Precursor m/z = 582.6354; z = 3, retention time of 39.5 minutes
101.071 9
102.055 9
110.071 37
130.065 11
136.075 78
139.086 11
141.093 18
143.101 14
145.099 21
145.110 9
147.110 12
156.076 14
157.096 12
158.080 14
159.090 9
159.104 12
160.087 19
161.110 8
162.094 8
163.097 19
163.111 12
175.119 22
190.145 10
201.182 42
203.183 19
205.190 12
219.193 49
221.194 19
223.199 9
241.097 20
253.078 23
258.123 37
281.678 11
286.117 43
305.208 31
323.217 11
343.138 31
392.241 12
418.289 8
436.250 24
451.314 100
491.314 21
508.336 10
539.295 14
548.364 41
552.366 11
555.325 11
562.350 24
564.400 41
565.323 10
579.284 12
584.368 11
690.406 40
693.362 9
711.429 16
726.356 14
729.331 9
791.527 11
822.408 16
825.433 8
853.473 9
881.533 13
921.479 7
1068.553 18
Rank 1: VHEAAAFVVEQYNLR
How sure: leaning, 70%
Other candidates: nothing close
Ions assigned:
175.119  y1+
693.362  y5+
822.408  y6+
921.479  y7+
579.284  b6+
726.356  b7+
825.433  b8+
101.071  immonium Q
102.055  immonium E
110.071  immonium H
136.075  immonium Y

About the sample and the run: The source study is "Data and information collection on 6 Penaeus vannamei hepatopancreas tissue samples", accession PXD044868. Sample from Penaeus vannamei. Conditions of this sample: material: hepatopancreas; treatment: white spot syndrome virus infection; time: 12 h post infection. The digest was prepared with trypsin. Recorded on Q Exactive HF.